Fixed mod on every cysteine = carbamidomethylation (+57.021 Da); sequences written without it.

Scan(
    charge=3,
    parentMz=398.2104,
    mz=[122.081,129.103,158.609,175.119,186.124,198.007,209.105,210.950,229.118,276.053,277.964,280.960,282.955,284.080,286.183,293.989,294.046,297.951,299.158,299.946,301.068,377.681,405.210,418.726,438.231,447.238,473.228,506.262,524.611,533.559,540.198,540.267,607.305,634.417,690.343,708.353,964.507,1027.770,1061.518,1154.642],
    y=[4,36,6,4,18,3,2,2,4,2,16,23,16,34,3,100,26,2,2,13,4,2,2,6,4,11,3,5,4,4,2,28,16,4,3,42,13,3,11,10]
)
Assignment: IDAGKTTTTER
Reliability: 99%
Could also be: -
Monoisotopic mass: 1191.6095 Da
Error: -0.1 ppm
Matched intensity: 30%
Backbone bonds with an ion: 9 of 10
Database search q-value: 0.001
Peptide ends: one end was not made by the enzyme
Fragment annotation: 708.353 y6, 540.267 y10²⁺, 607.305 y5, 964.507 y9, 447.238 y8²⁺, 1061.518 y10-H2O, 418.726 y7²⁺, 506.262 y4, 229.118 b2, 175.119 y1, 438.231 y8-H2O²⁺, 690.343 y6-H2O, 405.210 y3

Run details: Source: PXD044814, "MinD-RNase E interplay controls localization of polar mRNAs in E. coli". Derived from Escherichia coli. The proteins underwent trypsin digestion. Analysis was carried out on Q Exactive Plus. Fragment m/z values are singly charged equivalents where a charge could be assigned, and as recorded otherwise.